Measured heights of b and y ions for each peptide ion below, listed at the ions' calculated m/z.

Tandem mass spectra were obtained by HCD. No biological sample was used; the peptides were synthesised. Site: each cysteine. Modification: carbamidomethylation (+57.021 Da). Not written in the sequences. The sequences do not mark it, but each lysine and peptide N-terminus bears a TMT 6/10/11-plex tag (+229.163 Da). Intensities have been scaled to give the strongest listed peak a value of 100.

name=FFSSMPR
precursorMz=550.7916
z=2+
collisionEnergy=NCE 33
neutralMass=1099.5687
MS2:
175.119;100 = y1
829.412;100 = b5
698.371;93 = b4
377.239;85 = b1
272.172;78 = y2
724.345;59 = y6
577.276;33 = y5
524.307;30 = b2
611.339;22 = b3
490.244;15 = y4
403.212;11 = y3
926.464;11 = b6

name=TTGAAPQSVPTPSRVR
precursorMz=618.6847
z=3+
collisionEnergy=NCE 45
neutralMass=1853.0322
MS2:
631.361;100 = b5
560.324;80 = b4
489.287;23 = b3
812.474;18 = y7
175.119;12 = y1
614.373;9 = y5
331.218;8 = b1
856.473;6 = b7
307.690;5 = y5^2
406.741;5 = y7^2
432.266;5 = b2
612.346;4 = y11^2
943.505;4 = b8
274.187;3 = y2
715.421;3 = y6
728.414;2 = b6
998.574;2 = y9
358.214;1 = y6^2
430.288;1 = y3
911.542;1 = y8

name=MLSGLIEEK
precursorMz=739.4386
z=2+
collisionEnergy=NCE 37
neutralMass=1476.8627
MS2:
361.211;100 = b1
731.432;67 = b5
376.276;55 = y1
1004.583;55 = y7
474.295;53 = b2
634.361;52 = y3
505.318;49 = y2
618.348;43 = b4
844.516;40 = b6
1117.667;39 = y8
747.445;38 = y4
973.559;36 = b7
917.551;33 = y6
561.327;32 = b3
1102.602;21 = b8
860.529;13 = y5

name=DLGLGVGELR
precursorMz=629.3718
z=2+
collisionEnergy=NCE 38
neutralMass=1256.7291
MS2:
288.203;100 = y2
175.119;57 = y1
345.197;54 = b1
685.408;27 = b5
913.547;23 = y9
970.541;21 = b8
515.303;18 = b3
628.387;14 = b4
458.281;13 = b2
784.477;11 = b6
800.462;11 = y8
630.357;10 = y6
841.498;10 = b7
474.267;4 = y4
1083.625;4 = b9
743.441;3 = y7
573.336;2 = y5
417.246;1 = y3

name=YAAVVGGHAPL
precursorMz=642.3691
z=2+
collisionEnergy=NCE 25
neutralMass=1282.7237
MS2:
528.295;100 = b9^2
492.777;48 = b8^2
229.155;18 = y2
1055.583;8 = b9
300.192;5 = y3
847.488;4 = b7
984.546;4 = b8
576.822;2 = b10^2
634.376;2 = b4
733.445;2 = b5
790.466;1 = b6

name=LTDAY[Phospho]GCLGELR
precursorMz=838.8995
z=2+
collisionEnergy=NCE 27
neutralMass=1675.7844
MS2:
559.329;100 = b3
288.203;76 = y2
1118.470;73 = y9
175.119;56 = y1
343.254;53 = b1
1334.545;29 = y11
444.302;27 = b2
1389.596;27 = b10
474.267;19 = y4
1502.680;18 = b11
1233.497;14 = y10
1203.532;13 = b8
587.351;11 = y5
630.366;11 = b4
804.403;9 = y7
417.246;8 = y3
873.396;8 = b5
1090.448;8 = b7
1047.433;7 = y8

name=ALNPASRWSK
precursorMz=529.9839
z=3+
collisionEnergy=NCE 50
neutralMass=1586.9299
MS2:
528.334;100 = b3
301.207;65 = b1
414.291;49 = b2
463.308;31 = y2
376.276;19 = y1
649.387;15 = y3
625.387;4 = b4
696.424;4 = b5
783.456;3 = b6
325.197;2 = y3^2
470.282;2 = b7^2
530.809;2 = y7^2
1060.610;2 = y7
644.372;1 = y9^2

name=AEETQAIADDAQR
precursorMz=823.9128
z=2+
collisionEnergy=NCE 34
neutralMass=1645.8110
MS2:
374.215;100 = y3
489.242;71 = y4
859.436;50 = b6
175.119;36 = y1
559.292;29 = b3
788.399;29 = b5
301.207;21 = b1
430.250;21 = b2
972.520;21 = b7
1158.584;21 = b9
1273.611;21 = b10
660.340;14 = b4
675.306;14 = y6
1088.533;14 = y10
1217.576;7 = y11
1346.618;7 = y12

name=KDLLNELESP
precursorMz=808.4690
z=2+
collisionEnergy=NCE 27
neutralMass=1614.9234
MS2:
750.937;100 = b9^2
707.421;87 = b8^2
642.900;28 = b7^2
586.358;22 = b6^2
203.103;11 = y2
116.071;6 = y1
702.455;5 = b2
1413.835;4 = b8
521.837;3 = b5^2
1171.709;3 = b6
1284.793;3 = b7
928.623;2 = b4
1042.666;2 = b5

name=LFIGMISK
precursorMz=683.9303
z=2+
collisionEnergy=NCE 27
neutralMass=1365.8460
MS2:
603.407;100 = b3
343.254;95 = b1
764.454;86 = y5
1024.606;85 = y7
490.323;81 = b2
463.308;49 = y2
877.538;45 = y6
576.392;40 = y3
376.276;32 = y1
904.553;28 = b6
660.428;25 = b4
707.432;24 = y4
791.469;22 = b5